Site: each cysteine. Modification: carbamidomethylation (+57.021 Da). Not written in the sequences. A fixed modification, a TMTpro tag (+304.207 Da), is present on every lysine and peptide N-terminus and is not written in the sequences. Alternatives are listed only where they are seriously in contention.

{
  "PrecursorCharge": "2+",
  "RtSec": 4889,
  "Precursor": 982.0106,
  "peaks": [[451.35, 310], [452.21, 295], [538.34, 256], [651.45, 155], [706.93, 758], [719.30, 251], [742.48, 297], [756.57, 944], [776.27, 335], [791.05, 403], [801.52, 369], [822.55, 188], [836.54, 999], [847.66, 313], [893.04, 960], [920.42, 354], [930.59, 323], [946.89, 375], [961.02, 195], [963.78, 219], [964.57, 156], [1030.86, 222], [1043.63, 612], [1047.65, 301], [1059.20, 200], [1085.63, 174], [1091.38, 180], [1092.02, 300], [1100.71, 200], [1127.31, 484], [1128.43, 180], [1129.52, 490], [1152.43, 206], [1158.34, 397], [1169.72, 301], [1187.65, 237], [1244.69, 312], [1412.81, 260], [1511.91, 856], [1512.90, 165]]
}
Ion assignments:
836.54,b13^2
893.04,b14^2
756.57,b12^2
1511.91,b12
706.93,b11^2
1043.63,b6
801.52,b4
920.42,y9
776.27,y7
930.59,b5
1244.69,b9
1169.72,b8-H2O
452.21,y3
1412.81,b11
538.34,b2-NH3
719.30,y6
1187.65,b8
1100.71,b7
1512.90,b12 isotope
Top candidate: LHFVELGSGPAVCLC (confidence 99%)
Modifications: only the fixed ones | Chemical formula: C81[13C]7H140N20[15N]2O24S2 | Calculated monoisotopic mass: 1962.0028 Da | Error: +2.0 ppm | Matched intensity: 60% | Bonds covered: 10 of 14 | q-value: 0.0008 | Source protein: Bifunctional epoxide hydrolase 2 (EPHX2, P34913) | Taxon: Homo sapiens

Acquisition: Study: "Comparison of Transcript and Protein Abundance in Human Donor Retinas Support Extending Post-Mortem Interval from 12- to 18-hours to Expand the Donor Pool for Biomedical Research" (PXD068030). This sample is of Homo sapiens origin. The sample: material: retina (macular punch inferior to fovea); mixed in multiplex: post-mortem interval 12 h and 18 h, 7 donors; fraction: high pH fraction 30% acetonitrile. The proteins were cleaved with trypsin. Peptides were fragmented with CID and the spectra were recorded on Orbitrap Eclipse. Fragments were measured at unit resolution, so match them within 0.5 m/z.